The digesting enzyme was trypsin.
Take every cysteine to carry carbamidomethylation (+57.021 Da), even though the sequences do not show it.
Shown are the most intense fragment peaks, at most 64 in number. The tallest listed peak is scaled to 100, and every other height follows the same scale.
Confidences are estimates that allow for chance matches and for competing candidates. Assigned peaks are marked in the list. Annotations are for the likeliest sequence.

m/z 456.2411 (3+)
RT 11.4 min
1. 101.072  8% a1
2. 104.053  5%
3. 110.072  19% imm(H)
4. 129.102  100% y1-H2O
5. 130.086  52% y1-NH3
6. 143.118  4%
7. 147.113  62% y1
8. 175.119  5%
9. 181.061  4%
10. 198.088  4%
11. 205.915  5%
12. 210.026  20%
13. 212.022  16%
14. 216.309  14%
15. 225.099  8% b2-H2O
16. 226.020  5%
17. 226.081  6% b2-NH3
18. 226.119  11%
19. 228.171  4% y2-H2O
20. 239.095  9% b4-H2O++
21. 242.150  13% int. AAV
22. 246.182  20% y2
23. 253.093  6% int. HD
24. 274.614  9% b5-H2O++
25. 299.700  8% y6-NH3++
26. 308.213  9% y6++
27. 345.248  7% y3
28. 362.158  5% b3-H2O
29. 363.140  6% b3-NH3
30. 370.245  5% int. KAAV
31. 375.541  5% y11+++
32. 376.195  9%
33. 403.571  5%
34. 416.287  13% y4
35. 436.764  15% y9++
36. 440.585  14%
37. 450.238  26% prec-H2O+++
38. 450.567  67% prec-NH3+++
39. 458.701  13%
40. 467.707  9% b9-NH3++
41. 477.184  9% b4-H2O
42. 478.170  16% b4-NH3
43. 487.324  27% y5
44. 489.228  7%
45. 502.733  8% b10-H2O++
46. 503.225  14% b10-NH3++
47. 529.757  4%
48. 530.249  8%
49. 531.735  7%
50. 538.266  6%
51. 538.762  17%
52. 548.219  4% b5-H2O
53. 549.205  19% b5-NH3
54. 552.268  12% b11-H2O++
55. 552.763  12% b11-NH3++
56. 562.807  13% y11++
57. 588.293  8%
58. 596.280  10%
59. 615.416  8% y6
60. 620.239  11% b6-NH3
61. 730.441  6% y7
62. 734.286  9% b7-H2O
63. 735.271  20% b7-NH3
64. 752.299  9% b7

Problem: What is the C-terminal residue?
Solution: K, lysine.

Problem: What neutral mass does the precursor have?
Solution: The value is 1365.701 Da, the product of (m/z − 1.00728) and 3.

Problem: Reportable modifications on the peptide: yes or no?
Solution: Negative.

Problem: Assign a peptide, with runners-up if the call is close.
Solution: QNHDAADKAAVVK
ID confidence: secure